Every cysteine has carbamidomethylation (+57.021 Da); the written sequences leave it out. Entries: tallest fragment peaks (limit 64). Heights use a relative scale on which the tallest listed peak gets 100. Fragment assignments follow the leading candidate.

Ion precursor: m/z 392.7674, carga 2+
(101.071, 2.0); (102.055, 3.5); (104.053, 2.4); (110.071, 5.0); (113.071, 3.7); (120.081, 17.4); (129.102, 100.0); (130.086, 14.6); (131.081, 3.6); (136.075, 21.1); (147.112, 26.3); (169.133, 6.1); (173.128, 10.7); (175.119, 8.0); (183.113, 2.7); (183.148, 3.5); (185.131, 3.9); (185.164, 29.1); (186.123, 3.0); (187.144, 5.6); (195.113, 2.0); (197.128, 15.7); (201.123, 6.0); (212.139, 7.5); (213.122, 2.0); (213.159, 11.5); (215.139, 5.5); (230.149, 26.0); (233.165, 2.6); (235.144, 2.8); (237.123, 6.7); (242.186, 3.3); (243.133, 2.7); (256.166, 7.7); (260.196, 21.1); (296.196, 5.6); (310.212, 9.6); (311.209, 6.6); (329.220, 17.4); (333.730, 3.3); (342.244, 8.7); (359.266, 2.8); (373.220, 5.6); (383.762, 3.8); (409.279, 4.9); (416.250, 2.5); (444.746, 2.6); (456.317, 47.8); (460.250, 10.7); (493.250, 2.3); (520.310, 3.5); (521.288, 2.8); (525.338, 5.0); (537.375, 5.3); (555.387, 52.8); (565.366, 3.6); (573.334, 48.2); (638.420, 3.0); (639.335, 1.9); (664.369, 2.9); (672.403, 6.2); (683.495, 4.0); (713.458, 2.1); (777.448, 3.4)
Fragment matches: y1-H2O 129.10, y1-NH3 130.09, y1 147.11, b2-H2O 212.14, b2-NH3 213.12, b2 230.15, y2-H2O 242.19, y2 260.20, int(VPV) 296.20, int(PVL) 310.21, b3-H2O 311.21, b3 329.22, y6-NH3 2+ 333.73, y6 2+ 342.24, y3 359.27, prec-H2O 2+ 383.76, int(VPVL) 409.28, y4 456.32, b5 525.34, y5 555.39, b6 638.42
Possible peptides:
* TKVPVLK: firm, 99%
PTMs: none
Matched intensity: 55%
Cleavages seen: 6 of 6
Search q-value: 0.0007
Protein's organism: Bacteroides intestinalis
Residues whose order the peaks leave open: none

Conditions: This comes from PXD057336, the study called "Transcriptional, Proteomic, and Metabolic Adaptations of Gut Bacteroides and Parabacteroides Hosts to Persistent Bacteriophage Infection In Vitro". The peptides come from proteins digested with trypsin. Fragmentation by HCD; spectra measured on Orbitrap Exploris 480.